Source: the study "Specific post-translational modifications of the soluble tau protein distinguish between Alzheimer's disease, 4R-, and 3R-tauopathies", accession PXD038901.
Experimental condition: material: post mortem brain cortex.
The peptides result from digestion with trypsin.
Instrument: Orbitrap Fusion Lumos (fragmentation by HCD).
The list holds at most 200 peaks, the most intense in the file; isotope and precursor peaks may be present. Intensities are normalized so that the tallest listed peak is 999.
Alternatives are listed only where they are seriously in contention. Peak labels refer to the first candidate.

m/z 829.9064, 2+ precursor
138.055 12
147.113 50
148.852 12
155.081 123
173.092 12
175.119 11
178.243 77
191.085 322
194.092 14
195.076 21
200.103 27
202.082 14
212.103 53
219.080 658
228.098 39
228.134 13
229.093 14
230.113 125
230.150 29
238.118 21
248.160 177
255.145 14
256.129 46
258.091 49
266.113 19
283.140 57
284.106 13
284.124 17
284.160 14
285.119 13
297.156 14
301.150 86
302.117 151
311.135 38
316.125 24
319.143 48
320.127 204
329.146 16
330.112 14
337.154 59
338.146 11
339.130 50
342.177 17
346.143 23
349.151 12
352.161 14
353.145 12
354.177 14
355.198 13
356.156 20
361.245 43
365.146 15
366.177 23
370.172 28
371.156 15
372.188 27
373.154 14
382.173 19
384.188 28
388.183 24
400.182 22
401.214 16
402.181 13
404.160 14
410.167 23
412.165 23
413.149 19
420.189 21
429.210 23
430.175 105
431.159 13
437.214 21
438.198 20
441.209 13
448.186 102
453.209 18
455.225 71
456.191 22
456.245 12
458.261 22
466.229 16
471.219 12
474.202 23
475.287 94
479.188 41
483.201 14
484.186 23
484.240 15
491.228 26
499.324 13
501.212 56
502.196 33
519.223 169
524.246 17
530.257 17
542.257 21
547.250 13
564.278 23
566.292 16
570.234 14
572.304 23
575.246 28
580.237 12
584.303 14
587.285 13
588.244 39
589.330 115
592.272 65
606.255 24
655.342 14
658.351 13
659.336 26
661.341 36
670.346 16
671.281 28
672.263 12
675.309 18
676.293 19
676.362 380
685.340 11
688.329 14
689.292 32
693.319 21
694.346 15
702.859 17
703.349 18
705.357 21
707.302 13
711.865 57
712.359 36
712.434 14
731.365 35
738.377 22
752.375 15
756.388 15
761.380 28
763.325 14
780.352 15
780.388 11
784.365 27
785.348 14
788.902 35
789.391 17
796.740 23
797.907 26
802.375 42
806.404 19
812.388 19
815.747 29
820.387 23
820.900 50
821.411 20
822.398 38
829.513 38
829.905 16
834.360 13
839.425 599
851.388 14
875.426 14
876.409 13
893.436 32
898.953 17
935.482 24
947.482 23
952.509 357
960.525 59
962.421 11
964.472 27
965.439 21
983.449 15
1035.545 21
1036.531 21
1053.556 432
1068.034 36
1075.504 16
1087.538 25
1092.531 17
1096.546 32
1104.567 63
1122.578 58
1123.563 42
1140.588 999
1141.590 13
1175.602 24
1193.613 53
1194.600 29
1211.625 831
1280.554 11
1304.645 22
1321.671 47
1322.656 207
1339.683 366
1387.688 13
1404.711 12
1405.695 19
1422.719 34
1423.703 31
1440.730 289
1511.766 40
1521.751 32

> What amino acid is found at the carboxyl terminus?
Lysine, i.e. K.

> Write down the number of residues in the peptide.
Residue count: 15.

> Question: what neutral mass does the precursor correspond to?
Subtract 1.00728 from the m/z and multiply the result by 2: 1657.798 Da.

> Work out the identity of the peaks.
y1 147.11; b2-CH4SO 155.08; int AT 173.09; a2 191.09; int QA 200.10; int SN 202.08; int TQ-H2O 212.10; b2 219.08; int NI 228.13; int NN 229.09; int TQ 230.11; y2-H2O 230.15; y2 248.16; b3-CH4SO 256.13; int ATQ-H2O 283.14; int ATQ 301.15; b3-H2O 302.12; int SNN 316.13; b3 320.13; int NNI 342.18; y3 361.25; int YSN 365.15; int ATQA 372.19; b4-CH4SO 384.19; int TQAS 388.18; a4 420.19; int SNNI 429.21; b4-H2O 430.18; b4-NH3 431.16; b4 448.19; b5-CH4SO 455.23; y4-NH3 458.26; y4 475.29; int YSNN 479.19; a5 491.23; b5-H2O 501.21; b5-NH3 502.20; b5 519.22; b6-CH4SO 542.26; y5-NH3 572.30; b6-H2O 588.24; y5 589.33; b6 606.26; y6-H2O 658.35; y6-NH3 659.34; y12-H2O++ 661.34; y12++ 670.35; y6 676.36; b7-H2O 689.29; b7 707.30; y13-H2O++ 711.87; y14++ 756.39; p-CH4SO++ 797.91; b8-H2O 802.38; b8 820.39; p-H2O++ 820.90; y7-NH3 822.40; p++ 829.91; y7 839.43; y8-NH3 935.48; y8 952.51; b9-H2O 965.44; b9 983.45; y9-H2O 1035.55; y9-NH3 1036.53; y9 1053.56; y10-H2O 1122.58; y10-NH3 1123.56; y10 1140.59; y10 isotope 1141.59; y11-H2O 1193.61; y11-NH3 1194.60; y11 1211.63; b12-H2O 1280.55; y12-H2O 1321.67; y12-NH3 1322.66; y12 1339.68; y13-H2O 1422.72; y13-NH3 1423.70; y13 1440.73; y14 1511.77

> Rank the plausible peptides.
M[Oxidation]ATQASTLYSNNITK
Chance of being right: 99%

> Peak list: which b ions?
b2, b3, b4, b5, b6, b7, b8 and b9.

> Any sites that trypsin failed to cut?
No, none.

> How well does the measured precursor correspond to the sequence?
The calculated m/z comes out at 829.9063, for an error of +0.1 ppm.

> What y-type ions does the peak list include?
y1, y2, y3, y4, y5, y6, y7, y8, y9, y10, y11, y12, y13 and y14.